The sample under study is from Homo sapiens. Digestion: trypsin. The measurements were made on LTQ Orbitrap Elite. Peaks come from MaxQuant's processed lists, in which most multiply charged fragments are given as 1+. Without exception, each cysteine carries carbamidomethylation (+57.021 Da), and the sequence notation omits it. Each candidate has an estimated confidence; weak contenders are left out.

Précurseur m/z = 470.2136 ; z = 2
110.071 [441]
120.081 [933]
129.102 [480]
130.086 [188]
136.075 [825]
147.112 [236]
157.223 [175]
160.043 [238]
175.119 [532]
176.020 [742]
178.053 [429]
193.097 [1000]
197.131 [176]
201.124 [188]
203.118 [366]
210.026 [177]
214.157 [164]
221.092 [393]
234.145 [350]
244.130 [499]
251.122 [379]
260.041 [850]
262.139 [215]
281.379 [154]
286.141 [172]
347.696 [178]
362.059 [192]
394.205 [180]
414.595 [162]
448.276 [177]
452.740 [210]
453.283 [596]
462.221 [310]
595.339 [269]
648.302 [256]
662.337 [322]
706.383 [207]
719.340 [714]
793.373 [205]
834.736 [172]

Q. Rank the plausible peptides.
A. GYAWAEDK (very strong, 99%)

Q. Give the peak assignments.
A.
| m/z | ion |
|---|---|
| 129.102 | y1-H2O+ |
| 130.086 | y1-NH3+ |
| 136.075 | imm(Y) |
| 147.112 | y1+ |
| 193.097 | a2+ |
| 221.092 | b2+ |
| 244.130 | y2-H2O+ |
| 262.139 | y2+ |
| 462.221 | y4+ |
| 648.302 | y5+ |
| 719.340 | y6+ |

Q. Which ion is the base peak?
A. At m/z 193.097: a2+, corresponding to the first 2 residues (GY), charge 1+, minus CO.

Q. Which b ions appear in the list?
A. b2.

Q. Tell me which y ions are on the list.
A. y1, y2, y4, y5 and y6.